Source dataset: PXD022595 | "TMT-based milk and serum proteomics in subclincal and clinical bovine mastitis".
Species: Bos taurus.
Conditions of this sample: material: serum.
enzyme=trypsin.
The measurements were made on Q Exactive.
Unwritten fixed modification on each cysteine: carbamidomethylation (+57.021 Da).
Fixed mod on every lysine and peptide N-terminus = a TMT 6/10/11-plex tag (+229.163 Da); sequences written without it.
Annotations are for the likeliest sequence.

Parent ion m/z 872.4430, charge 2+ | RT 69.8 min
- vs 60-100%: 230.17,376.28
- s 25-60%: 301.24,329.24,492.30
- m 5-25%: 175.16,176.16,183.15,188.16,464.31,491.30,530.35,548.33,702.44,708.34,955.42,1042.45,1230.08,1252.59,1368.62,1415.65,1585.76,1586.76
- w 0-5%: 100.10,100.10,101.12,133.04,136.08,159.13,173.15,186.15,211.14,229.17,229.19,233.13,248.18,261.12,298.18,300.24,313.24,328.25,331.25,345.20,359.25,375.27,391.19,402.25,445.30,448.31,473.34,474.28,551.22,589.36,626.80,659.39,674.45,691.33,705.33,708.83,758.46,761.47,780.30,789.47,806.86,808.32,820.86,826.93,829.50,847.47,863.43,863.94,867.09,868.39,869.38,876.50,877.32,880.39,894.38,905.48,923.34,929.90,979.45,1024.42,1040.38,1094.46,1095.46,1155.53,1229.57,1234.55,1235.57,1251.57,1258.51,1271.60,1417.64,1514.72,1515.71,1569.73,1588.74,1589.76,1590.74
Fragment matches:
133.04 C(cam) immonium
136.08 Y immonium
183.15 internal PL-CO
211.14 internal PL
230.17 intact tag
233.13 internal YP-CO
261.12 internal YP
298.18 internal PLS
301.24 a1+
329.24 b1+
359.25 y1-NH3+
376.28 y1+
464.31 a2+
474.28 y2-NH3+
491.30 y2+
492.30 b2+
548.33 y3+
589.36 b3+
626.80 y9++
674.45 a4+
691.33 y4-NH3+
702.44 b4+
761.47 a5+
789.47 b5+
868.39 y5+
876.50 b6+
955.42 y6+
1042.45 y7+
1155.53 y8+
1235.57 b9-H2O+
1252.59 y9+
1368.62 b10+
1415.65 y10+
ID: VYPLSSCCGDK
Conf.: high, 99%
Runners-up: none
PTMs: only the fixed ones | Formula: C69[13C]8H124N16[15N]2O23S2 | Mass error: -1.3 ppm | Share of listed intensity explained: 72% | Backbone bonds with an ion: 9 of 10 | Species: Bos taurus | Observed mass: 1742.871 Da | Order not shown by the fragments: none